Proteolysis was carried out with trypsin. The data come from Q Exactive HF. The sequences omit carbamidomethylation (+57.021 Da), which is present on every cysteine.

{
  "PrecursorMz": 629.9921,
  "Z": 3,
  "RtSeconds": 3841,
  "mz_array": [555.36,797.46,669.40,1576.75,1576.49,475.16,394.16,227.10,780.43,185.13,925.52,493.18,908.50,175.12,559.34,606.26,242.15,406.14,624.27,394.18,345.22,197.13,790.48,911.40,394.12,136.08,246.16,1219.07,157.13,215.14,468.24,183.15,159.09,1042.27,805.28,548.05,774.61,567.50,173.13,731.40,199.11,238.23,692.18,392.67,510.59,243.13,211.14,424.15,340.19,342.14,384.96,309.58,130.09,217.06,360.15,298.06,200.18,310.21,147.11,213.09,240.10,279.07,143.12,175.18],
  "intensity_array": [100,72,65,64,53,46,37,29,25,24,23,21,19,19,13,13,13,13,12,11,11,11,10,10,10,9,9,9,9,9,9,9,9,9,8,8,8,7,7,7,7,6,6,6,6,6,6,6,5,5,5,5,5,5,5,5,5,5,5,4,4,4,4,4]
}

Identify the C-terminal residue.
Arginine (R)

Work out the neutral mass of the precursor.
1886.954 Da. Working: subtract the proton mass 1.00728 from the m/z, then multiply by 3.

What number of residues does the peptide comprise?
16 amino acid residues.

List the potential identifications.
EFM(+15.99)SLPELQQNPLVAR
How sure: 99%

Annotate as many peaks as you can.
{"y1": 175.12, "internal LP-CO": 183.15, "internal PE-CO": 199.11, "internal LP": 211.14, "internal EL-CO": 215.14, "internal PE": 227.10, "internal LQ": 242.15, "internal EL": 243.13, "y2": 246.16, "internal PLV": 310.21, "internal LPE": 340.19, "y3": 345.22, "b3-CH4SO": 360.15, "b3-H2O": 406.14, "b3": 424.15, "internal PELQ": 468.24, "b4-H2O": 493.18, "y5": 555.36, "b5-H2O": 606.26, "b5": 624.27, "y6": 669.40, "y7-NH3": 780.43, "y7": 797.46, "y8": 925.52}

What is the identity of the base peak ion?
m/z 555.36 is labelled y5, which refers to the last 5 residues (PLVAR), charge 1+.

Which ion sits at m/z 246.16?
m/z 246.16 is labelled y2, which refers to the last 2 residues (AR), charge 1+.

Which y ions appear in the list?
y1, y2, y3, y5, y6, y7 and y8.